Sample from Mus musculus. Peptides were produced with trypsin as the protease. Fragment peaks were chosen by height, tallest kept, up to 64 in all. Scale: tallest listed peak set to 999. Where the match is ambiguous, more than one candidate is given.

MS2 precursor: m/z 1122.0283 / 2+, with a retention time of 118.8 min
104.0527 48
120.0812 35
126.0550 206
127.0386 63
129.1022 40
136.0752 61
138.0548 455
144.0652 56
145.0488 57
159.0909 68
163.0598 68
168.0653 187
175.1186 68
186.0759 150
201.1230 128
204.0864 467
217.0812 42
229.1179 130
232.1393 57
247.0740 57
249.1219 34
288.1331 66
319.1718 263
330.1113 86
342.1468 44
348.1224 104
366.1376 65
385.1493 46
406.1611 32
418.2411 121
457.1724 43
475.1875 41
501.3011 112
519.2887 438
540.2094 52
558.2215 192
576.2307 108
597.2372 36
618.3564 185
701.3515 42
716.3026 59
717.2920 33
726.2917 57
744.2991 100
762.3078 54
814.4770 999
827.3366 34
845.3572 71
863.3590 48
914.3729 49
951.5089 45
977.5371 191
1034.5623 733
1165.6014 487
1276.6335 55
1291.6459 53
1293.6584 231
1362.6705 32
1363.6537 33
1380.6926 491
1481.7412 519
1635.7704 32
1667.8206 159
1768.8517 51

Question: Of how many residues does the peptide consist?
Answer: A total of 20 residues.

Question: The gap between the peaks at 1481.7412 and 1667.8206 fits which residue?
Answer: Subtraction gives 186.0794, which matches the residue mass of tryptophan (W) (186.0793).

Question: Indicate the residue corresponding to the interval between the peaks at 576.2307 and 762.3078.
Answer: Here the gap is 186.0771, a match for tryptophan (W) with its residue mass of 186.0793.

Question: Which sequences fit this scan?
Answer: EVMDTWTSQMGYPVVTVSGR
Match confidence: near certain, 99%
Close rivals: none found

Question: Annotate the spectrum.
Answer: 814.4770 is y8, 1034.5623 is y10, 1481.7412 is y14, 1380.6926 is y13, 1165.6014 is y11, 519.2887 is y5, 319.1718 is y3, 1293.6584 is y12, 558.2215 is b5-H2O, 977.5371 is y9, 618.3564 is y6, 1667.8206 is y15, 229.1179 is b2, 201.1230 is a2, 418.2411 is y4, 576.2307 is b5, 348.1224 is internal-MDT, 744.2991 is b6-H2O, 330.1113 is internal-MDT-H2O, 175.1186 is y1, 159.0909 is W immonium, 288.1331 is internal-TW, 136.0752 is Y immonium, 247.0740 is internal-MD, 232.1393 is y2, 1276.6335 is y12-NH3, 762.3078 is b6, 1768.8517 is y16, 104.0527 is M immonium, 863.3590 is b7, 342.1468 is b3-H2O, 457.1724 is b4-H2O, 217.0812 is internal-DT, 475.1875 is b4, 1363.6537 is y13-NH3, 1362.6705 is y13-H2O

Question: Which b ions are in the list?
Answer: b2, b4, b5, b6 and b7.

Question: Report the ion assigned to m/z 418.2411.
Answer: m/z 418.2411 is labelled y4, which refers to the last 4 residues (VSGR), charge 1+.

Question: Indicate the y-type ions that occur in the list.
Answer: y1, y2, y3, y4, y5, y6, y8, y9, y10, y11, y12, y13, y14, y15 and y16.